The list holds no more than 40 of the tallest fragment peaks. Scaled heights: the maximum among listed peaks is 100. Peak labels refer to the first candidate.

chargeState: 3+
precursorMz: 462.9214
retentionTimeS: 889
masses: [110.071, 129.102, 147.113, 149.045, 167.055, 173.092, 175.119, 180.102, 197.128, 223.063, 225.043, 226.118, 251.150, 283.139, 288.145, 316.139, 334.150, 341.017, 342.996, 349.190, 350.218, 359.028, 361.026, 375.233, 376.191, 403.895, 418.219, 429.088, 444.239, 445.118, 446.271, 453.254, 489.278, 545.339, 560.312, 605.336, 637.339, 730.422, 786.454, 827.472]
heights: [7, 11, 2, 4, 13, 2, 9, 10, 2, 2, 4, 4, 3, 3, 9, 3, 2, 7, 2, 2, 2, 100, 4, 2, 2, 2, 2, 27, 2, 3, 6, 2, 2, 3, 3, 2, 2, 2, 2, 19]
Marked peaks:
- 175.119: y1 +R
- 375.233: y3 +LS
- 446.271: y4 +A
- 545.339: y5 +V
- 730.422: y7 +GQ
- 827.472: y8 +P
- 637.339: y12²⁺
- 605.336: y12-CH4SO²⁺
- 197.128: b2-CH4SO
Sequence: LM[Oxidation]GNKPGQVALSR (99%)
Molecular formula: C58H103N19O18S
Mass error: -1.8 ppm
Explained intensity: 17%
Bonds covered: 7 of 12
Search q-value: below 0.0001
Precursor neutral mass: 1385.742 Da
Order not shown by the fragments: M2-K5, G7-Q8, L11-S12

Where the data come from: Digest: trypsin. The spectra come from Q Exactive, and fragmentation was by HCD.